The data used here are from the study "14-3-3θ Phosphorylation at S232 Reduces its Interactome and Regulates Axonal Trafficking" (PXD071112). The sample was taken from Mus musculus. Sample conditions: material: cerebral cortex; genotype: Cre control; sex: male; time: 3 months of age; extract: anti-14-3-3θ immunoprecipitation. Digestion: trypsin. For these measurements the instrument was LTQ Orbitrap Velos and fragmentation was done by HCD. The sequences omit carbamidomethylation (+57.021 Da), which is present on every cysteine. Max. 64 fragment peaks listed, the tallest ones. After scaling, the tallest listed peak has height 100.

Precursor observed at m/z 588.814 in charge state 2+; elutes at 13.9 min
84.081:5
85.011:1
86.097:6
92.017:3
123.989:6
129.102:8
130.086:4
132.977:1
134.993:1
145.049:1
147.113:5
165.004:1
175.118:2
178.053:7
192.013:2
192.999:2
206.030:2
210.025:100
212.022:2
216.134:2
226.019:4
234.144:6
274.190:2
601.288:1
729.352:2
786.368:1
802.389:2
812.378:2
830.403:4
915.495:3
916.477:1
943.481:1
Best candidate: DSLREQTLSK [almost certain]
Mods: none | Formula: C48H85N15O19 | Theoretical neutral mass: 1175.6146 Da | Intensity explained: 23% | Bonds covered: 5 of 9 | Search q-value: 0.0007 | From protein: IQ motif and SEC7 domain-containing protein 1 (Iqsec1, Q8R0S2) | Order taken from the database: D1-E5
Matched peaks:
imm(K-NH3) 84.08
imm(L/I) 86.10
y1-H2O+ 129.10
y1-NH3+ 130.09
y1+ 147.11
y2-H2O+ 216.13
y2+ 234.14
b5+ 601.29
b6+ 729.35
b7+ 830.40
b8+ 943.48